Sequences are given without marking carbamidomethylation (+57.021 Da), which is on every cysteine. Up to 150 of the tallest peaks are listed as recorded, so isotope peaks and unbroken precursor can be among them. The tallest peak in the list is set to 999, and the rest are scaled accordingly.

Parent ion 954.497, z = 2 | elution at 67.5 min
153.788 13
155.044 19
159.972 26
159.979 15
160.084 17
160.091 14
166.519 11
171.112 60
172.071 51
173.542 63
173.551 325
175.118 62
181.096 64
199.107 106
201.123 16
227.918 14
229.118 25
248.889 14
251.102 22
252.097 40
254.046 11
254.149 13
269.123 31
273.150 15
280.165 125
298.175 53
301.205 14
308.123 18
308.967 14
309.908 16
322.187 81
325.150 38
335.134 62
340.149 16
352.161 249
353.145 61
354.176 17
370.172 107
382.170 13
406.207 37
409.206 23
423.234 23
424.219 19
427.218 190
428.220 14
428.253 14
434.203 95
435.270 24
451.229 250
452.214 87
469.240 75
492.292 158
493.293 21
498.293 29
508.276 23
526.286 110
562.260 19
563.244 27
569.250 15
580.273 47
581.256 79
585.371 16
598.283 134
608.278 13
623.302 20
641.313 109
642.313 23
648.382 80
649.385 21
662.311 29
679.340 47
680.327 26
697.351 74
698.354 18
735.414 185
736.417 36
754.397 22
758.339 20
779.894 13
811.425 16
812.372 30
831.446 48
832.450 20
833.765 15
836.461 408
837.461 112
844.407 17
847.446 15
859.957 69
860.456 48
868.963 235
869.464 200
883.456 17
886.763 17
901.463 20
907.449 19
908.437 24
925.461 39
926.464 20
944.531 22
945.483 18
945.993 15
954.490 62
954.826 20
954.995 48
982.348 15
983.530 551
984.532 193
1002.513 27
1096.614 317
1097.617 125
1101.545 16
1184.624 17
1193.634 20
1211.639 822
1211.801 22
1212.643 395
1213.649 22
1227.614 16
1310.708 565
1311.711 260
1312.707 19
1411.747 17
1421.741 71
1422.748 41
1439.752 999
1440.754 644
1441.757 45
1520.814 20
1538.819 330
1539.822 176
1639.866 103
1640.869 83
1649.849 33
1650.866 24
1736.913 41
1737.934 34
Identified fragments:
b2-NH3 155.044
GL internal 171.112
b2 172.071
y1 175.118
PT-H2O internal 181.096
PT internal 199.107
TV internal 201.123
VE internal 229.118
b3-NH3 252.097
b3 269.123
PTV-H2O internal 280.165
PTV internal 298.175
y2 322.187
b4-H2O 352.161
b4-NH3 353.145
b4 370.172
PTVE internal 427.218
PTVE internal 13C 428.220
y3 435.270
b5-H2O 451.229
b5-NH3 452.214
b5 469.240
y4 492.292
y4 13C 493.293
PTVEV internal 526.286
b6-H2O 580.273
b6-NH3 581.256
b6 598.283
PTVEVD internal 641.313
PTVEVD internal 13C 642.313
y5 648.382
y5 13C 649.385
b7-H2O 679.340
b7-NH3 680.327
b7 697.351
b7 13C 698.354
y14-H2O++ 811.425
b8 812.372
y15-H2O++ 859.957
y15-H2O++ 13C 860.456
y15++ 868.963
y15++ 13C 869.464
b9-H2O 907.449
b9-NH3 908.437
b9 925.461
b9 13C 926.464
parent-H2O++ 945.483
parent-H2O++ 13C 945.993
parent++ 954.490
parent++ 13C 954.995
y8 983.530
y8 13C 984.532
y9 1096.614
y9 13C 1097.617
y10-H2O 1193.634
y10 1211.639
y10 13C 1212.643
y10 13C2 1213.649
y11 1310.708
y11 13C 1311.711
y11 13C2 1312.707
y12-H2O 1421.741
y12-H2O 13C 1422.748
y12 1439.752
y12 13C 1440.754
y12 13C2 1441.757
y13-H2O 1520.814
y13 1538.819
y13 13C 1539.822
y14 1639.866
y14 13C 1640.869
y15 1736.913
Rank 1: GNPTVEVDLYTAK[+27.9949]GLFR [90%]
Elemental formula: C86H134N22O27
Intensity explained: 80%
Bond coverage: 13 of 16
Neutral mass: 1906.979 Da
Residues the ladder does not order: G1-N2, Y10-A12

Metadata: Source species: Mus musculus. The sample: material: macrophage protein extract; treatment: LPS stimulation overnight; dose: 500 ng/ml LPS; extract: immunoprecipitation with biotinylated monoclonal antibody. Enzyme used for proteolysis: trypsin. Data were collected with HCD fragmentation on Orbitrap Fusion Lumos.